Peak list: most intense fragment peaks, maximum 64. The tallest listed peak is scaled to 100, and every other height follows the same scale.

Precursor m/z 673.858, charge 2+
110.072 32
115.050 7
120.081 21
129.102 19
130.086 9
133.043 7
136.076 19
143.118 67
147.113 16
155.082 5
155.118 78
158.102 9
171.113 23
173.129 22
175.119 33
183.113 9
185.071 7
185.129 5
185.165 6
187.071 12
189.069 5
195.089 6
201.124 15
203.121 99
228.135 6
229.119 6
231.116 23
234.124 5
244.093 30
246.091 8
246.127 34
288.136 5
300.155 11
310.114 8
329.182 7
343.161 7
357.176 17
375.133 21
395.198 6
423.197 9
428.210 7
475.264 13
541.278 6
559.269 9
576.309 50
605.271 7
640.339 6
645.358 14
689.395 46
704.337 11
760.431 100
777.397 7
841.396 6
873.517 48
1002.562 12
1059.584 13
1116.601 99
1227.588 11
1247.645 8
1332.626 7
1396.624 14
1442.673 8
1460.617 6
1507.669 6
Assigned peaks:
175.12 y1 +R
475.26 y5
576.31 y6 +T
689.40 y7 +I
760.43 y8 +A
873.52 y9 +I
1002.56 y10 +E
1059.58 y11 +G
1116.60 y12 +G
1247.65 y13 +M
231.12 b2 +VM
288.14 b3 +G
203.12 a2
115.05 internal-GG
185.13 internal-IA
187.07 internal-GE
189.07 internal-MG
244.09 internal-GGE
246.09 internal-MGG
300.16 internal-GEI
357.18 internal-GGEI
375.13 internal-MGGE
Assignment: VMGGEIAITSAAAR
Confidence: almost certain, 99%
Modified residues: none
Calculated mass: 1345.7024 Da
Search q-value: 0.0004

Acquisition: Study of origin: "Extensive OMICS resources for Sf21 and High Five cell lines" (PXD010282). The study's record names Spodoptera frugiperda and Trichoplusia ni. Recorded for this sample: strain: Sf21; material: cells; extract: tryptic peptides, high pH reversed-phase prefractionated; method: MaxQuant Andromeda peak list, HCD FTMS. The peptides come from proteins digested with trypsin. Note that fragments of known charge are reported as if singly charged.